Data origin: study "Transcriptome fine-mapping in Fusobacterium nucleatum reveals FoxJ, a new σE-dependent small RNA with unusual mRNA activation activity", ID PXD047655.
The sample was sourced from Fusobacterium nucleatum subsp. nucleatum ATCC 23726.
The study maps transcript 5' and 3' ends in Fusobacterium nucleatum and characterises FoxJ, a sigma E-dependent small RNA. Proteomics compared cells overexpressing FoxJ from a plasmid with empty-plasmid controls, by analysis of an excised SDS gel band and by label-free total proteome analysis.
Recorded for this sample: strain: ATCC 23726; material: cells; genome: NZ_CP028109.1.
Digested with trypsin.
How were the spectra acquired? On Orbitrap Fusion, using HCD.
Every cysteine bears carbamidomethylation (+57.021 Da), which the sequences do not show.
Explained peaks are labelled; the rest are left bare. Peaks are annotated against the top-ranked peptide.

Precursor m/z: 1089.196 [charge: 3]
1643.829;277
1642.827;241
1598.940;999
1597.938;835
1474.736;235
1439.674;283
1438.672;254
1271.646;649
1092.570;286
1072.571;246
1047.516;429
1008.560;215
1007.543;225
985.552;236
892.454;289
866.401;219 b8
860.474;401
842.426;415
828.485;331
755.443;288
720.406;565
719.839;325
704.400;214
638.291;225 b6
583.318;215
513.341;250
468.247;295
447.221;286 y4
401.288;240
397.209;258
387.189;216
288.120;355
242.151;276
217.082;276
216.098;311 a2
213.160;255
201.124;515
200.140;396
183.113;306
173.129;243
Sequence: NEHTGVIDLQGENSTGIFATGAGTYTAINEGK
Conf.: 0.60
Neutral mass: 3264.566 Da